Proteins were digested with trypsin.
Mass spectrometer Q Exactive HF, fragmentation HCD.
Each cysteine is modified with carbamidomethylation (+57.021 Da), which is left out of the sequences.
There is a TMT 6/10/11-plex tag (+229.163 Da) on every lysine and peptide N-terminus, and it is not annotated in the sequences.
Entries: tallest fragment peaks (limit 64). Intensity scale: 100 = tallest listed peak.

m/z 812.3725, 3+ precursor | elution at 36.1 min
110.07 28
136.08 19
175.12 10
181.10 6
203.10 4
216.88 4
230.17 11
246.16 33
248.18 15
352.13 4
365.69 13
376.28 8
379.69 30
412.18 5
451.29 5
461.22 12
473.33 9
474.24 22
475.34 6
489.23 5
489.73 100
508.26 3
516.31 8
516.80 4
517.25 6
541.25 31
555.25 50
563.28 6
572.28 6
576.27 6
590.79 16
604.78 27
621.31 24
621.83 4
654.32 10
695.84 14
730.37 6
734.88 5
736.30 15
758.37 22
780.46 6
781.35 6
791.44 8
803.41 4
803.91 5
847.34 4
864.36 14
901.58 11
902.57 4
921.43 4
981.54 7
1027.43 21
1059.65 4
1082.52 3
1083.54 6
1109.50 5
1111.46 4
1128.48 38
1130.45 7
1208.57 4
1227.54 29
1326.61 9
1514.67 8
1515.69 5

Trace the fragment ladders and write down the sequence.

From precursor m/z 812.3725 and charge 3+, the neutral mass comes to 2434.096 Da.

Reading the y ions from the C-terminus, with water plus a proton (19.018) as the start:
y1 175.12: +156.10 = R
y2 246.16: +71.04 = A
y(n) 576.27: +330.11 = a gap that this step does not resolve
y(n) 736.30: +160.03 = C(+57.02)
y(n) 864.36: +128.06 = Q
y(n) 1027.43: +163.07 = Y
y(n) 1128.48: +101.05 = T
y(n) 1227.54: +99.06 = V
y(n) 1326.61: +99.07 = V
y(n) 1514.67: +188.06 = possibly G + M, or S + T
The whole peptide (MH+) lies 920.43 above the last y ion, matching a gap that this step does not resolve

b ladder from the N-terminus, baseline proton = 1.007:
b2 474.24: +473.23 = possibly D + E, or M(+15.99) + P, after taking off the terminal +229.16
b3 621.31: +147.07 = F
b4 758.37: +137.06 = H
b5 921.43: +163.06 = Y
b7 1109.50: +188.07 = possibly G + M, or S + T
b8 1208.57: +99.07 = V

The steps fix <gap 473.23>FHY<gap 188.07>VVTYQC<gap 330.11>AR, where a mass stands for residues that they leave open.

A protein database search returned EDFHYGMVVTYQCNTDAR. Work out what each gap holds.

[+229.1629]-ED accounts for the 473.23 gap (calc. 473.232).
GM accounts for the 188.07 gap (calc. 188.062).
NTD accounts for the 330.11 gap (calc. 330.118).
Peptide mass: 2434.088 Da (calculated).

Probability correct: 99%
Ion assignments:
| m/z | ion |
|---|---|
| 110.07 | immonium H |
| 136.08 | immonium Y |
| 175.12 | y1 |
| 181.10 | y3++ |
| 230.17 | cleaved tag |
| 246.16 | y2 |
| 352.13 | YGM internal |
| 379.69 | b4++ |
| 461.22 | b5++ |
| 474.24 | b2 |
| 489.73 | b6++ |
| 555.25 | b7++ |
| 576.27 | y5 |
| 604.78 | b8++ |
| 621.31 | b3 |
| 654.32 | b9++ |
| 695.84 | b10-H2O++ |
| 730.37 | a4 |
| 736.30 | y6 |
| 758.37 | b4 |
| 847.34 | y7-NH3 |
| 864.36 | y7 |
| 921.43 | b5 |
| 1027.43 | y8 |
| 1109.50 | b7 |
| 1128.48 | y9 |
| 1208.57 | b8 |
| 1227.54 | y10 |
| 1326.61 | y11 |
| 1514.67 | y13 |